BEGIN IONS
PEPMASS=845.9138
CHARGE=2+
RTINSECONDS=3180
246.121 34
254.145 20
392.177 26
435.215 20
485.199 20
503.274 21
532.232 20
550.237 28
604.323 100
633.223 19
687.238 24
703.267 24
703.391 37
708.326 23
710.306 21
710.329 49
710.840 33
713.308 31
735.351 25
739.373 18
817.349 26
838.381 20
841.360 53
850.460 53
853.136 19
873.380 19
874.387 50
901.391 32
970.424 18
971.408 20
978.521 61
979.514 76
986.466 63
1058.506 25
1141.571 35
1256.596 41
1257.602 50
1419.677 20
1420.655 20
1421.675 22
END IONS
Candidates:
1. GTIYDYQFVTEGIGK	high, 99%
Modifications: none
Calculated monoisotopic mass: 1689.8250 Da
Mass error: -7.1 ppm
Matched intensity: 53%
Bonds covered: 8 of 14
Neutral mass: 1689.813 Da
Fragment matches: y5 at 503.274, y6 at 604.323, y7 at 703.391, y8 at 850.460, y9 at 978.521, y10 at 1141.571, y11 at 1256.596, y12 at 1419.677, y12 2+ at 710.329, b4 at 435.215, b5 at 550.237, b6 at 713.308, b7 at 841.360, b3-H2O at 254.145, b5-H2O at 532.232, b8-H2O at 970.424, b8-NH3 at 971.408, int(IYD) at 392.177, y11 isotope at 1257.602

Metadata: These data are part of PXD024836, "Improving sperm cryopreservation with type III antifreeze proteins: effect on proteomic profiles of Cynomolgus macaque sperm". The proteins were cleaved with trypsin. Instrument = timsTOF Pro.